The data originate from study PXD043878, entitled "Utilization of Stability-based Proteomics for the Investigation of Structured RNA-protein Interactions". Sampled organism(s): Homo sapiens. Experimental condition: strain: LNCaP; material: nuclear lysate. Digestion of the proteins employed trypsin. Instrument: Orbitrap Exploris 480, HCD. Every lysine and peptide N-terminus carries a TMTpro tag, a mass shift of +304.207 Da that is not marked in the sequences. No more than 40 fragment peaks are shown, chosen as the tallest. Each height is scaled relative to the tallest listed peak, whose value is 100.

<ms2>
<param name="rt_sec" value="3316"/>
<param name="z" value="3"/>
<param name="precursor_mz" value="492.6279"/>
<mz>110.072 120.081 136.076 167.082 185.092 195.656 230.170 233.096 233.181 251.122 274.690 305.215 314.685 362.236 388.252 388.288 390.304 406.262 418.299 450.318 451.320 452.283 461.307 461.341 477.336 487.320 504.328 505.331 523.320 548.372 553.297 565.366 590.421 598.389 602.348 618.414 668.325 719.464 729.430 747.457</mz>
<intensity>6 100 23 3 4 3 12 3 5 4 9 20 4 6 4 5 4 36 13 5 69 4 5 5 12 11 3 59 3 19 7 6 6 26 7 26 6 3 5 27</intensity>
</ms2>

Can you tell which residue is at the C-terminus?
K, that is, lysine.

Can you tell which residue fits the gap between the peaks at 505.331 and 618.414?
The gap amounts to 113.083; the matching residue is leucine or isoleucine (L/I) at residue mass 113.084.

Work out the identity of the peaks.
  451.320 y1+
  598.389 y2+
  729.430 y3+
  406.262 b1+
  505.331 b2+
  618.414 b3+
  747.457 b4+
  487.320 b2-H2O+
  477.336 a2+
  590.421 a3+
  719.464 a4+
  120.081 imm(F)
  305.215 whole tag

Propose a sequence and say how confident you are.
TVIEMFK (prob. 99%)

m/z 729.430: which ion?
That's y3+ at m/z 729.430, in other words the last 3 residues (MFK), charge 1+.